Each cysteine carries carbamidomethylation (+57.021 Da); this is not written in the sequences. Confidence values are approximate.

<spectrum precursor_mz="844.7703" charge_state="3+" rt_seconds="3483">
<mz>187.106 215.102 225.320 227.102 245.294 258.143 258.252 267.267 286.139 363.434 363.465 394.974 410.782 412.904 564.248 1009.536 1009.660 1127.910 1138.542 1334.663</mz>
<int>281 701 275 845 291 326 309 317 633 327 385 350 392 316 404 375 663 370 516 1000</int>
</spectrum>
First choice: DVAITYPLPEVPVNLDFMEIEK
Estimated probability: 60%
Precursor neutral mass: 2531.289 Da
Annotation: 1138.542 is y9 | 1334.663 is y11 | 215.102 is b2 | 286.139 is b3 | 187.106 is a2 | 258.143 is a3

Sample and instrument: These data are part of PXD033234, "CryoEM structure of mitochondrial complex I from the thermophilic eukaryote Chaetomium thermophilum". Origin (species): Thermochaetoides thermophila. Experimental condition: material: purified mitochondrial complex I. Protein digestion was performed with trypsin. Setup: Orbitrap Fusion Lumos, HCD.